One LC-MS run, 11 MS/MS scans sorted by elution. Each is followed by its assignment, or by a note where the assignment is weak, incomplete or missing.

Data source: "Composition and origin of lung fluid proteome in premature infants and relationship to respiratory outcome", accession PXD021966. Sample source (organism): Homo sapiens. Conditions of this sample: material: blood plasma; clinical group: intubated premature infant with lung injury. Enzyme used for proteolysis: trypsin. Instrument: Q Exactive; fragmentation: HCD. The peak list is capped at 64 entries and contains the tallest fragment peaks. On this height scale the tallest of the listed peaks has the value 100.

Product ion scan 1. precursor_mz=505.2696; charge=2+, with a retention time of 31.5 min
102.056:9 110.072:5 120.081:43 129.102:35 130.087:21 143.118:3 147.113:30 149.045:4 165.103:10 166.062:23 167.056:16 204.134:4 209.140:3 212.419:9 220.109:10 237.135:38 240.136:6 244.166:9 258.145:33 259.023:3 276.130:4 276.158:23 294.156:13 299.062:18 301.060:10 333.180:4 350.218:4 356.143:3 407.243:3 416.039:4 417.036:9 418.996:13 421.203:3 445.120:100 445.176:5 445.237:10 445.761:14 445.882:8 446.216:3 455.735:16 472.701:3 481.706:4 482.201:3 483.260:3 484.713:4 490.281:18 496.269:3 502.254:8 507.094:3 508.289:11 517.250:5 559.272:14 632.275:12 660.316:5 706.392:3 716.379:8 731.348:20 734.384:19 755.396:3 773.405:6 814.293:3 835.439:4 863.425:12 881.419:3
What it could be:
* VHLTPE[Carbamidomethyl]EK, 0.45
Ions assigned:
237.135  b2
129.102  y1-H2O
258.145  y2-H2O
147.113  y1
276.158  y2
130.087  y1-NH3
734.384  b6
455.735  y7^2
559.272  y4
863.425  b7
102.056  immonium E
716.379  b6-H2O
773.405  y6
660.316  y5
110.072  immonium H
350.218  b3
496.269  p-H2O^2
209.140  a2
706.392  a6
755.396  y6-H2O

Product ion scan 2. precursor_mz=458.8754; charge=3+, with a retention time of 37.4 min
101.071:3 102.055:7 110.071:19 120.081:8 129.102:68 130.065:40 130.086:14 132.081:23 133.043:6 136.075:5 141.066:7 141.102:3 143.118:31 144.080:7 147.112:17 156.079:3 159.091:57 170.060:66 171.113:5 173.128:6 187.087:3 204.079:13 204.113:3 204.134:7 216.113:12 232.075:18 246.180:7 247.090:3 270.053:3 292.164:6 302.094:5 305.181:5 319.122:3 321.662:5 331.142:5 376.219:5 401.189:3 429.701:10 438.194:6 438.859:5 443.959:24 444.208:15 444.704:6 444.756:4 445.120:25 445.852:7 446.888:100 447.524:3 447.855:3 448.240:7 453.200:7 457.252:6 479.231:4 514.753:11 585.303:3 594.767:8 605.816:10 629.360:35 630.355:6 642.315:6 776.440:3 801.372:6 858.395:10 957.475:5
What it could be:
* WC[Carbamidomethyl]AVSEH[Carbamidomethyl]EATK, 0.50
Ions assigned:
129.102  y1-H2O
159.091  immonium W
110.071  immonium H
147.112  y1
130.086  y1-NH3
216.113  y4-NH3^2
514.753  y9^2
858.395  y7
429.701  y7^2
594.767  y10^2
102.055  immonium E
453.200  p-NH3^3
448.240  y4
642.315  y5
133.043  immonium C(cam)
321.662  y5^2
331.142  internal-C[Carbamidomethyl]AV
957.475  y8
479.231  y8^2
319.122  a2

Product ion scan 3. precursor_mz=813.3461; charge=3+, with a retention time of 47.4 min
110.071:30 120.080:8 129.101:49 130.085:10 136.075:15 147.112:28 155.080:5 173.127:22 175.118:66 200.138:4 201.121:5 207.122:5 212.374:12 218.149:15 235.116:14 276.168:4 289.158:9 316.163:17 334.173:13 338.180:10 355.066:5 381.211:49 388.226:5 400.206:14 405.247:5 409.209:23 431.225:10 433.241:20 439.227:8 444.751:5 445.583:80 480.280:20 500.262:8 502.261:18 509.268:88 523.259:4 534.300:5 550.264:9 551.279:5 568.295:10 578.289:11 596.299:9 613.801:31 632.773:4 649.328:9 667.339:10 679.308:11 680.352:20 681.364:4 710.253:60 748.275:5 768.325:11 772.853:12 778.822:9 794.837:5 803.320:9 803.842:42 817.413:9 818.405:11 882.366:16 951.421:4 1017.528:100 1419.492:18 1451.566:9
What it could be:
* [Carbamidomethyl]-HEM[Oxidation]TPVNPGVGQC[Carbamidomethyl]C[Carbamidomethyl]TSSYANR, 0.35
Ions assigned:
175.118  y1
110.071  immonium H
882.366  b7
136.075  immonium Y
679.308  y6-H2O
768.325  b6
289.158  y2
778.822  y14^2
523.259  y4

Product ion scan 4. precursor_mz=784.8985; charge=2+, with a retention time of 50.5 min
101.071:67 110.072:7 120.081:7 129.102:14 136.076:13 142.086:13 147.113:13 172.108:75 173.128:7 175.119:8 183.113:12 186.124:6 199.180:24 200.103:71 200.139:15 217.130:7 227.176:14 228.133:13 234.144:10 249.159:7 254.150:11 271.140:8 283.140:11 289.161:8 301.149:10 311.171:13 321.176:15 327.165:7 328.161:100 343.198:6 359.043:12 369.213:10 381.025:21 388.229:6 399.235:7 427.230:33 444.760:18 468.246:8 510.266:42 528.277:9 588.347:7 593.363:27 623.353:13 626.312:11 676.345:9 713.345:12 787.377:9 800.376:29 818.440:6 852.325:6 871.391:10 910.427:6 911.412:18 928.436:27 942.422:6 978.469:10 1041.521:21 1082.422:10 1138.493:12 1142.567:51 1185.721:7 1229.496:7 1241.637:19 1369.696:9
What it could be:
* [Carbamidomethyl]-AAQVTIQSSGTFSSK, 0.75
Ions assigned:
328.161  b3
172.108  a2
200.103  b2
101.071  a1
1142.567  y11
510.266  b5-H2O
427.230  b4
800.376  y8
928.436  y9
1041.521  y10
1241.637  y12
911.412  y9-NH3
200.139  internal-QV-CO
321.176  y3
129.102  y1-H2O
147.113  y1
623.353  b6-H2O
228.133  internal-QV
713.345  y7
626.312  y6
234.144  y2
676.345  y13-H2O^2
1369.696  y13
528.277  b5
468.246  y4
399.235  a4
120.081  immonium F
910.427  y9-H2O
343.198  internal-TIQ

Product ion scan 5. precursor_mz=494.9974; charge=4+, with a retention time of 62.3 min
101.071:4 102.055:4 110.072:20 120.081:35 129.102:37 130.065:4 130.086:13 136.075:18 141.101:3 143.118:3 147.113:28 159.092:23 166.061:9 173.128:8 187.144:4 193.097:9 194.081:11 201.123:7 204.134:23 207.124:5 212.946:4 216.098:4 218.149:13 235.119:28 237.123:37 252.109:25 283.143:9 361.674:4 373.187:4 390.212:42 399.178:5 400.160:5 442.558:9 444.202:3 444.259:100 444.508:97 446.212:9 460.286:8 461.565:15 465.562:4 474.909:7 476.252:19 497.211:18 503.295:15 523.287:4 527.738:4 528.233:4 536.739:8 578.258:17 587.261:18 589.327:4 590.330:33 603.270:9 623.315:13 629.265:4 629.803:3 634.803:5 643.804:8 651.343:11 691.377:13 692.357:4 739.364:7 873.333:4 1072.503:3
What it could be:
* [Carbamidomethyl]-GHFTEEDKATITSLWGK, 0.55
* GH[Carbamidomethyl]FTEEDKATITSLWGK, 0.20
The peaks do not settle the modification site.
Ions assigned, taking the likeliest candidate:
390.212  y3
129.102  y1-H2O
120.081  immonium F
590.330  y5
147.113  y1
252.109  b2
204.134  y2
159.092  immonium W
110.072  immonium H
587.261  b10^2
578.258  b10-H2O^2
503.295  y4
691.377  y6
130.086  y1-NH3
173.128  internal-SL-CO
536.739  b9^2
643.804  b11^2
201.123  internal-SL
634.803  b11-H2O^2
399.178  b3
629.265  b5
527.738  b9-H2O^2
102.055  immonium E
373.187  y3-NH3
873.333  b7

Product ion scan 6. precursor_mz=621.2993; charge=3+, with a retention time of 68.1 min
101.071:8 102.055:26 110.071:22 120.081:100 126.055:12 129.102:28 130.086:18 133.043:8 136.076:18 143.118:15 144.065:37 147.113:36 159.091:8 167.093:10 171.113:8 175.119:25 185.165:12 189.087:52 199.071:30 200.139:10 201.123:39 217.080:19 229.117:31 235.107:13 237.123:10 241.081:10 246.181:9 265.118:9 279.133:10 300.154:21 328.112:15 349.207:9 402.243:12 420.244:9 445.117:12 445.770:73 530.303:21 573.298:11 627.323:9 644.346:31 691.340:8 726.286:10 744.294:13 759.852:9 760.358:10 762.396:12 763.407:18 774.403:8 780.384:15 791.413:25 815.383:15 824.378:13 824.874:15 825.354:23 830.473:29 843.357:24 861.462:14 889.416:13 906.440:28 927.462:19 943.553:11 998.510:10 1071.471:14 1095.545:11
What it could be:
* [Carbamidomethyl]-AEDHFSVIDFNQNIR, 0.35
* AEDH[Carbamidomethyl]FSVIDFNQNIR, 0.25
* AE[Carbamidomethyl]DHFSVIDFNQNIR, 0.10
The peaks do not settle the modification site.
Ions assigned, taking the likeliest candidate:
120.081  immonium F
644.346  y5
906.440  y7
102.055  immonium E
175.119  y1
791.413  y6
843.357  b7
825.354  b7-H2O
110.071  immonium H
530.303  y4
1071.471  b9
889.416  y7-NH3
744.294  b6
402.243  y3
726.286  b6-H2O
627.323  y5-NH3
101.071  a1

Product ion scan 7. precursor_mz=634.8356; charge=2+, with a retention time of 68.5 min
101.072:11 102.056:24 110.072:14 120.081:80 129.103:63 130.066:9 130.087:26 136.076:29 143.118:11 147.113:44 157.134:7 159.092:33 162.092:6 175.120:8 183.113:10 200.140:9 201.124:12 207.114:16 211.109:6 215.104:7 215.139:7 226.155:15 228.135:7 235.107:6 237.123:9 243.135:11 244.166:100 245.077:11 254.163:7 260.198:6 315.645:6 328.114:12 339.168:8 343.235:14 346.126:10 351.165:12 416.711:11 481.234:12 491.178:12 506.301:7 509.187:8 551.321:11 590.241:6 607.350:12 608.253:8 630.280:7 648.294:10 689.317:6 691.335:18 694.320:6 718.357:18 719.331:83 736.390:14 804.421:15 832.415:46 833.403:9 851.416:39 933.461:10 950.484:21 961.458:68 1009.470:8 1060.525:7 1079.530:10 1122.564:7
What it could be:
* [Carbamidomethyl]-FRIEDGFSLK, 0.25
* FRIE[Carbamidomethyl]DGFSLK, 0.05
The peaks do not settle the modification site.
Ions assigned, taking the likeliest candidate:
120.081  immonium F
129.103  y1-H2O
147.113  y1
130.087  y1-NH3
102.056  immonium E
718.357  b5
351.165  b5-NH3^2
551.321  y5
1009.470  b8
1122.564  b9
260.198  y2

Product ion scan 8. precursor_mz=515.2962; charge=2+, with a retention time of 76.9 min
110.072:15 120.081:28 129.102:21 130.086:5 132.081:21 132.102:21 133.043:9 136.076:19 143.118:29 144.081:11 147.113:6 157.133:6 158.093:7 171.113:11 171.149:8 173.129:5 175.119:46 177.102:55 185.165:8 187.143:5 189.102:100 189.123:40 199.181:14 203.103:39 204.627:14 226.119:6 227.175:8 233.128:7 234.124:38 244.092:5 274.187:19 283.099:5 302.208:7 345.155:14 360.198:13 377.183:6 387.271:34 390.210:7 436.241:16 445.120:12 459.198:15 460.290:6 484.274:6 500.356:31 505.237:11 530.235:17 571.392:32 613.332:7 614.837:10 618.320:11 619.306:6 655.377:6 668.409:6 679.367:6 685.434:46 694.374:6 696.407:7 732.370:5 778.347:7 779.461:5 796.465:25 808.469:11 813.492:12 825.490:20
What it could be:
* [Carbamidomethyl]-TWNAVLLR, 0.55
Ions assigned:
175.119  y1
685.434  y6
571.392  y5
500.356  y4
530.235  b4
459.198  b3
345.155  b2
158.093  y1-NH3
668.409  y6-NH3

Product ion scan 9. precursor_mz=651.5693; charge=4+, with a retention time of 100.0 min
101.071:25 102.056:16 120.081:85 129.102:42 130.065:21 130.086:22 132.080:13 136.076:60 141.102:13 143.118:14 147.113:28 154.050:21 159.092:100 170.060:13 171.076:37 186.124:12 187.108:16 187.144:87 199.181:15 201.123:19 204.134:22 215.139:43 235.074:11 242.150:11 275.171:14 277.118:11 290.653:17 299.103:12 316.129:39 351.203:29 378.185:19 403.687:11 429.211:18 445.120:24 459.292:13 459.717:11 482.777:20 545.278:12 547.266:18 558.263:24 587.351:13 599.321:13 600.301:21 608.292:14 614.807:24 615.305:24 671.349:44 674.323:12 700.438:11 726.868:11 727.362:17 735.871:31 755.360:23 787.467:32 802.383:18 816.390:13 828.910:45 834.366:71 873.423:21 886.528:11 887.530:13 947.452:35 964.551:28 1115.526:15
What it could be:
* SM[Oxidation]GGKEDLIWELLNQAQEH[Carbamidomethyl]FGK, 0.85
Ions assigned:
159.092  immonium W
120.081  immonium F
834.366  b8
828.910  y13^2
671.349  y11^2
129.102  y1-H2O
316.129  internal-WE
171.076  b2-CH4SO
947.452  b9
735.871  y12^2
351.203  y3
147.113  y1
101.071  immonium Q
615.305  y10^2 M+1
558.263  y9^2
614.807  y10^2
204.134  y2
130.086  y1-NH3
873.423  y7
429.211  internal-IWE
802.383  y6
727.362  y12-NH3^2
102.056  immonium E
187.108  y2-NH3
1115.526  y9
545.278  y4
186.124  y2-H2O
674.323  y5
726.868  y12-H2O^2
235.074  b2

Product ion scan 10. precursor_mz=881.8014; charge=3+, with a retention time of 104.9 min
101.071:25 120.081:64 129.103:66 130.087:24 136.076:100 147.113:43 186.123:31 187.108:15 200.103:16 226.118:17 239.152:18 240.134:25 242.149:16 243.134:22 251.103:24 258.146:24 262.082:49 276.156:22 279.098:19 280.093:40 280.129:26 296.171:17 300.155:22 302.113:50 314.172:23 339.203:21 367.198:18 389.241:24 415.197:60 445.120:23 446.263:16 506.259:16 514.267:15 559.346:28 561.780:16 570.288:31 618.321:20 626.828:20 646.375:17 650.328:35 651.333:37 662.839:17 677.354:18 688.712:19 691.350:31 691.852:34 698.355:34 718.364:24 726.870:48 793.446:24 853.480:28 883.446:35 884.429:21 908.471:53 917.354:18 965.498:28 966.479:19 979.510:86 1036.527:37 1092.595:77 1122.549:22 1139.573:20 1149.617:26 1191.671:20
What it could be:
* QKPQITE[Carbamidomethyl]EQLEAVIADFSGLLEK, 0.30
* QKPQITEE[Carbamidomethyl]QLEAVIADFSGLLEK, 0.30
* [Carbamidomethyl]-QKPQITEEQLEAVIADFSGLLEK, 0.05
The peaks do not settle the modification site.
Ions assigned, taking the likeliest candidate:
979.510  y9
1092.595  y10
129.103  y1-H2O
120.081  b2-H2O^2
908.471  y8
726.870  b12^2
147.113  y1
691.852  b11^2 M+1
570.288  b9^2
691.350  b11^2
965.498  y17-H2O^2
559.346  y5
240.134  b2-NH3
101.071  a1
258.146  y2-H2O
130.087  y1-NH3
793.446  y7
718.364  b12-NH3^2
389.241  y3
314.172  internal-LEA
300.155  internal-EAV
1122.549  b9-NH3
276.156  y2
243.134  internal-LE
339.203  internal-PQI
1139.573  b9
618.321  b10-NH3^2
626.828  b10^2
1191.671  y11
239.152  b2-H2O
226.118  internal-PQ
646.375  y6
506.259  b8^2
242.149  internal-QI
561.780  b9-NH3^2

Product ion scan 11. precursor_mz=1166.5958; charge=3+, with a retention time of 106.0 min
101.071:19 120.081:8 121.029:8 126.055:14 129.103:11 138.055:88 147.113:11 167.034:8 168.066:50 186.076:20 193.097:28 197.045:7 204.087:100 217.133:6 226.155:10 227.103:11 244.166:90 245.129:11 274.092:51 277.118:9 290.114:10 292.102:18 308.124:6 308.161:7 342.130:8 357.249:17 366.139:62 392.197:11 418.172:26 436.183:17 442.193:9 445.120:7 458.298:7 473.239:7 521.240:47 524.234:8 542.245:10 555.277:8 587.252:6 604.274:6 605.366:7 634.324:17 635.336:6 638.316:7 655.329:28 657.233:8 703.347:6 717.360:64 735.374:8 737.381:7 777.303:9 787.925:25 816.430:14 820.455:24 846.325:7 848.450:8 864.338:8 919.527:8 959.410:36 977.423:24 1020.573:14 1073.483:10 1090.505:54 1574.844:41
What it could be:
* [Carbamidomethyl]-YSQPEDSLIPFFEITVPESQLTVSQFTLPK, 0.70
Ions assigned:
244.166  y2
1090.505  b9
521.240  internal-PFFE
1574.844  y14
959.410  b8-H2O
655.329  internal-PEDSLI
193.097  a1
418.172  b3-H2O
787.925  y14^2
820.455  y7
977.423  b8
101.071  immonium Q
436.183  b3
634.324  internal-PFFEI
357.249  y3
1020.573  y9
129.103  y1-H2O
392.197  internal-PFF
147.113  y1
226.155  y2-H2O
290.114  b2-H2O
1073.483  b9-NH3
542.245  internal-PEDSL
777.303  b6
442.193  internal-SQPE
864.338  b7
555.277  internal-PESQL
735.374  internal-PFFEIT
120.081  immonium F
342.130  internal-PED
919.527  y8
458.298  y4
605.366  y5
846.325  b7-H2O
308.124  b2